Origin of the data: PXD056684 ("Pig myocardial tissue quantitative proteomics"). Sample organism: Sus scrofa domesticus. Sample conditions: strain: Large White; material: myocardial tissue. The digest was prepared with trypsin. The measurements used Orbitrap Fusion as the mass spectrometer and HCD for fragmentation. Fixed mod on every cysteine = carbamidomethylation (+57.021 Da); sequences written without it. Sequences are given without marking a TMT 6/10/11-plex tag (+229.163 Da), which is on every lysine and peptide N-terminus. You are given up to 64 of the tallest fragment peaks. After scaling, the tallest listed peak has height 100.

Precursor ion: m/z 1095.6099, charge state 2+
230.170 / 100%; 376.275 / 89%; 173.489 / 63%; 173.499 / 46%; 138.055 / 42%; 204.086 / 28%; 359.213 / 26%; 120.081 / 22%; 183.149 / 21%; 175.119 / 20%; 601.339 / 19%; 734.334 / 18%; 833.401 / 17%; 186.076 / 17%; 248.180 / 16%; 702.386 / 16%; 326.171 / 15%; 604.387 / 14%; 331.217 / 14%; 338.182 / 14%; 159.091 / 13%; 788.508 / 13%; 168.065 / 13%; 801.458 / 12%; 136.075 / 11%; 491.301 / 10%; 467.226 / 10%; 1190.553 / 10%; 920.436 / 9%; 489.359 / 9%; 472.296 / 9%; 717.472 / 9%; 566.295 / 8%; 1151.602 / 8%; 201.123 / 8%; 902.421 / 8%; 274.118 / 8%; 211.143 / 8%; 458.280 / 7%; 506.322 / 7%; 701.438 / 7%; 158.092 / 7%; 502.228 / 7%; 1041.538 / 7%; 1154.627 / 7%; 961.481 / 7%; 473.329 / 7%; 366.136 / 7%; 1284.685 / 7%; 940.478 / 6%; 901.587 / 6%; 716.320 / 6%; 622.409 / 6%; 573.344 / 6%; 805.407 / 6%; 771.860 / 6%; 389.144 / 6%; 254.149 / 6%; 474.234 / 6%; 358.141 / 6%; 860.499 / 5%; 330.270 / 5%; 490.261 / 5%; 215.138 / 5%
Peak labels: 376.275 (y1 +K), 491.301 (y2 +D), 604.387 (y3 +L), 717.472 (y4 +L), 788.508 (y5 +A), 901.587 (y6 +L), 359.213 (b1 +E), 472.296 (b2 +L), 601.339 (b3 +E), 702.386 (b4 +T), 801.458 (b5 +V), 961.481 (b6 +C), 1190.553 (b8 +ND), 331.217 (a1), 573.344 (a3), 230.170 (cleaved tag)
Candidate: ELETVCNDVLALLDK
Estimated probability: 99%
Elemental formula: C90[13C]8H166N20[15N]2O31S
Precursor mass error: +1.5 ppm
Share of listed intensity explained: 38%
Bonds covered: 13 of 14
From protein: Tyrosine 3-monooxygenase/tryptophan 5-monooxygenase activation protein eta (YWHAH, A0A8D1Q6E6)
Location: 132-146
Taxon: Sus scrofa
Neutral mass: 2189.205 Da